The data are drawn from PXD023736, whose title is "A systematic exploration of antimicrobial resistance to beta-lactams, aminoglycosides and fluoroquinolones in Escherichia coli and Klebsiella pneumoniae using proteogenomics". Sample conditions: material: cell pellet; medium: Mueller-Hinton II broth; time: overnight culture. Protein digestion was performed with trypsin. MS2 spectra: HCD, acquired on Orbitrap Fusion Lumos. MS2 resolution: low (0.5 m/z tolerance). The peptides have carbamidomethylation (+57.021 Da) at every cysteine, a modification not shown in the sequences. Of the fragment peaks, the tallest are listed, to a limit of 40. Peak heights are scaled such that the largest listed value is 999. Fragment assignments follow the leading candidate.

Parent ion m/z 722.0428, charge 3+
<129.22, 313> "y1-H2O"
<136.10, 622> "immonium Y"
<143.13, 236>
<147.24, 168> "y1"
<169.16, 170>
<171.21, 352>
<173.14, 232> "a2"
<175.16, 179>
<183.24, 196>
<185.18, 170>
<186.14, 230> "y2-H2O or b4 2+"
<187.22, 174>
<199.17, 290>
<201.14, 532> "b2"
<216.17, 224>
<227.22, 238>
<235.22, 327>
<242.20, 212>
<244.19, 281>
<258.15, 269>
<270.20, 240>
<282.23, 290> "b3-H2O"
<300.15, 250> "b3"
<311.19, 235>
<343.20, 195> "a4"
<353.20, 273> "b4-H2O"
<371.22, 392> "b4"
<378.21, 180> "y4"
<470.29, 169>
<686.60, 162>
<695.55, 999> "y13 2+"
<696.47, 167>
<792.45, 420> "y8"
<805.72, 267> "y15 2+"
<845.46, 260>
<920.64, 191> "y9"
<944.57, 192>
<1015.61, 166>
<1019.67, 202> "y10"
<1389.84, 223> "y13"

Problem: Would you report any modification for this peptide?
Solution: No, nothing to report.

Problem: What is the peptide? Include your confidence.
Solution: EAVAAIGYPCIVKPVMSSSGK
Confidence: 0.99

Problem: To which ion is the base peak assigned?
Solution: The ion observed at m/z 695.55 is y13 2+. It represents the last 13 residues (PCIVKPVMSSSGK), charge 2+.

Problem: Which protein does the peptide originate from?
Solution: Formate-dependent phosphoribosylglycinamide formyltransferase (purT, Q8XCJ9), residues 143 to 163.